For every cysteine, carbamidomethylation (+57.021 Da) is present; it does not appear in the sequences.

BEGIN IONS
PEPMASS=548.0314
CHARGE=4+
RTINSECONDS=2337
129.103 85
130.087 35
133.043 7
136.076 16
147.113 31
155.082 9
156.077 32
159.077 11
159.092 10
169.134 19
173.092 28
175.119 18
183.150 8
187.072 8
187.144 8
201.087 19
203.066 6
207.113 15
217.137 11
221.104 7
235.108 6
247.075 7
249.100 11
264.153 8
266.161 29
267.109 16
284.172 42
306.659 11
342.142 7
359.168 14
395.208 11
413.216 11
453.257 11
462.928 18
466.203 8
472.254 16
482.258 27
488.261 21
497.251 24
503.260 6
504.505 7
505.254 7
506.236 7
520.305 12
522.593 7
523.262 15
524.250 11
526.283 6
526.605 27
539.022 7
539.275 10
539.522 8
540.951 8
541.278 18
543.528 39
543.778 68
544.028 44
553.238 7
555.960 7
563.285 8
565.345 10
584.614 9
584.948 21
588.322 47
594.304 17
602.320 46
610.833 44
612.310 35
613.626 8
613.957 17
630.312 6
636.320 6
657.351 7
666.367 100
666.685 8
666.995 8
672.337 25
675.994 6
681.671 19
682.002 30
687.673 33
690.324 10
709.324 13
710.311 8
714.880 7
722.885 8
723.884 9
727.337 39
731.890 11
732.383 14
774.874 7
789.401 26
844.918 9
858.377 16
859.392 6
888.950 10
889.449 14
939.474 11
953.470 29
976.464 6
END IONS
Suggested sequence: SDRLMSFRPIKMDAQEHK
Conf.: firm
PTMs: none
Molecular formula: C93H153N29O28S2
Theoretical neutral mass: 2188.0881 Da
Bond coverage: 13 of 17
From protein: Beta-crystallin B1 (CRYBB1, P53674)
Residues: 133-150
Organism: Homo sapiens
Measured neutral mass: 2188.096 Da
Order not shown by the fragments: S1-D2, M5-S6, F7-R8, P9-I10
Labelled peaks: y1 at 147.113 | y2 at 284.172 | y3 at 413.216 | y3++ at 207.113 | y4 at 541.278 | y5 at 612.310 | y5++ at 306.659 | y6 at 727.337 | y7 at 858.377 | b2 at 203.066 | b3 at 359.168 | b4 at 472.254 | b6 at 690.324 | b8++ at 497.251 | b10++ at 602.320 | b11++ at 666.367 | b12++ at 731.890 | b12+++ at 488.261 | b13++ at 789.401 | b13+++ at 526.605 | b15++ at 888.950 | b16++ at 953.470 | b17+++ at 681.671 | y1-H2O at 129.103 | y1-NH3 at 130.087 | y2-H2O at 266.161 | y3-H2O at 395.208 | y4-H2O at 523.262 | y4-NH3 at 524.250 | y5-H2O at 594.304 | y6-H2O at 709.324 | y6-NH3 at 710.311 | b3-NH3 at 342.142 | b8-NH3 at 976.464 | b12-H2O++ at 722.885 | p-H2O++++ at 543.528 | p-NH3++++ at 543.778 | internal DA-CO at 159.077 | internal DA at 187.072 | internal SF at 235.108 | internal MD at 247.075 | internal EH-H2O at 249.100 | internal EH at 267.109 | internal AQEH at 466.203 | p-NH3++++ isotope at 544.028 | b17+++ isotope at 682.002 | b15++ isotope at 889.449

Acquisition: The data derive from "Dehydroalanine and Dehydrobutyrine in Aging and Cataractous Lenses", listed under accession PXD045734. The sample derives from Homo sapiens. Sample conditions: material: lens fiber cells; extract: urea-soluble fraction; lens region: inner nucleus. Protease for the digest: trypsin. Recorded with HCD fragmentation (instrument: Q Exactive).